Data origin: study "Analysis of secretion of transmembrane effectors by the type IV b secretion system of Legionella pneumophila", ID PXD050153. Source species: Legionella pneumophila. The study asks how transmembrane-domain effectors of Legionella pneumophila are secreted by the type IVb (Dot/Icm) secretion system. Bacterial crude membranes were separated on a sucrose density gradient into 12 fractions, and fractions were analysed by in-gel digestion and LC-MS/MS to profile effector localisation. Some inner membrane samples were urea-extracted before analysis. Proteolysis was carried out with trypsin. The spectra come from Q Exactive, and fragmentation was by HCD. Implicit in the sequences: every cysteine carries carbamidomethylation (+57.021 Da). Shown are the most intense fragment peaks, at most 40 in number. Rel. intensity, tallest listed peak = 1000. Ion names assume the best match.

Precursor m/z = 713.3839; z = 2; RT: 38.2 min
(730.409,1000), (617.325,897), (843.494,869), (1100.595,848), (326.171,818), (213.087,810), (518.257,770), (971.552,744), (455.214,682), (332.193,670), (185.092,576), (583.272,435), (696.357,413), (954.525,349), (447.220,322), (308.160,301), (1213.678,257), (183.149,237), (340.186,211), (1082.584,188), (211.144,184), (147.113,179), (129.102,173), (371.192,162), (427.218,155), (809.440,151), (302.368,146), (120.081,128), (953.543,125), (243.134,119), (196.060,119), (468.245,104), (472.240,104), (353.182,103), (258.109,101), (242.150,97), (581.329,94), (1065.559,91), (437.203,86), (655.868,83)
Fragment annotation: y1 = 147.113, y3 = 332.193, y4 = 447.220, y5 = 518.257, y6 = 617.325, y7 = 730.409, y8 = 843.494, y9 = 971.552, y10 = 1100.595, y11 = 1213.678, y12^2 = 655.868, b2 = 213.087, b3 = 326.171, b4 = 455.214, b5 = 583.272, b6 = 696.357, b7 = 809.440, y1-H2O = 129.102, y9-H2O = 953.543, y9-NH3 = 954.525, y10-H2O = 1082.584, b3-H2O = 308.160, b4-H2O = 437.203, a2 = 185.092, a4 = 427.218, int(PL-CO) = 183.149, int(PL) = 211.144, int(QL) = 242.150, int(LE) = 243.134, int(EQ) = 258.109, int(PLE) = 340.186, int(LEQ-H2O) = 353.182, int(LEQ) = 371.192, int(PLEQ) = 468.245, int(PLEQL) = 581.329
Hits:
1. DPLEQLIVADGQK, 99%
PTMs: none; Molecular formula: C62H104N16O22; Theoretical neutral mass: 1424.7511 Da; Bond coverage: 11 of 12; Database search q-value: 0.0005; Source protein: Outer-membrane lipoprotein carrier protein (lolA, Q5X4E7); Order not fixed by the main ion series: G11-Q12